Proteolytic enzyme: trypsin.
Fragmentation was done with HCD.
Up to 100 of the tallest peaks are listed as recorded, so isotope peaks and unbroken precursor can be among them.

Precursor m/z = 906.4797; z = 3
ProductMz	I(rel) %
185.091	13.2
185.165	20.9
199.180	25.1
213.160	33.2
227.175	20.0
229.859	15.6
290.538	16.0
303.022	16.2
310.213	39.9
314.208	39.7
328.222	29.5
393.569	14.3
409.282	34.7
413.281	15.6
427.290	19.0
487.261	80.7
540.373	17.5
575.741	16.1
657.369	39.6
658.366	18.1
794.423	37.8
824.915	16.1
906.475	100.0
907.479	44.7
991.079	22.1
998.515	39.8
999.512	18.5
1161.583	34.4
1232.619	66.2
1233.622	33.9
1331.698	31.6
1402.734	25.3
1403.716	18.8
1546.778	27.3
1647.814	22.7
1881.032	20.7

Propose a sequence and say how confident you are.
LITVLVATSGDTGSAVAYGFHGIPNTR (prob. 99%)

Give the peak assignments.
y4 = 487.261 | y6 +GI = 657.369 | y7 +H = 794.423 | y9 +GF = 998.515 | y10 +Y = 1161.583 | y11 +A = 1232.619 | y12 +V = 1331.698 | y13 +A = 1402.734 | y15 +GS = 1546.778 | y16 +T = 1647.814 | b2 +LI = 227.175 | b3 +T = 328.222 | b4 +V = 427.290 | b5 +L = 540.373 | b3-H2O = 310.213 | b4-H2O = 409.282 | a2 = 199.180 | prec+++ = 906.475 | int. VL-CO = 185.165 | int. VL = 213.160 | int. ITV = 314.208 | y6 isotope = 658.366 | y9 isotope = 999.512 | y11 isotope = 1233.622